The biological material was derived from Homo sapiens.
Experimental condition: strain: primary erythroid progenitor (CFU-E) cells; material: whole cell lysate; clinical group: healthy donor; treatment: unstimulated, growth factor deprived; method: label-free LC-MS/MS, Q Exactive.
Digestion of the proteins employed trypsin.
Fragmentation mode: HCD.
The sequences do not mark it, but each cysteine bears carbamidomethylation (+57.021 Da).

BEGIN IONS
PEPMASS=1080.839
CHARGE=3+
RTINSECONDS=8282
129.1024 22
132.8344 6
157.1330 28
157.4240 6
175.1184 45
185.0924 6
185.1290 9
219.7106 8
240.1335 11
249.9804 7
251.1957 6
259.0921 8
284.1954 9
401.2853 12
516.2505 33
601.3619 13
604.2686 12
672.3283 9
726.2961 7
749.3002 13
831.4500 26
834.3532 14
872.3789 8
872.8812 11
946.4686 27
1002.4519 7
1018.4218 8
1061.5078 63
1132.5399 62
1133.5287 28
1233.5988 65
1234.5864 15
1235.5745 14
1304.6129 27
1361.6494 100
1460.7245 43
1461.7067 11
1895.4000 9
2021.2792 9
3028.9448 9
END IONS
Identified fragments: 175.12 y1, 240.13 b2-H2O, 259.09 internal-EE, 284.20 internal-LGL, 401.29 y3, 601.36 y5, 672.33 y13-H2O^2, 749.30 b13^2, 831.45 y7, 834.35 b15^2, 946.47 y8, 1061.51 y9, 1132.54 y10, 1233.60 y11, 1304.61 y12, 1361.65 y13, 1460.72 y14
Top candidate: EKN(deam)TSSETTMEEELGLVGATADDTEAELIR
Posterior probability: 90%
Mods: deamidation on N3
Elemental formula: C132H218N34O58S
Calculated monoisotopic mass: 3239.4875 Da
Share of listed intensity explained: 66%
Bonds covered: 13 of 29
Protein: Condensin complex subunit 1 (NCAPD2, Q15021)
Order taken from the database: E1-E13, L14-G15, T24-E25, A26-E27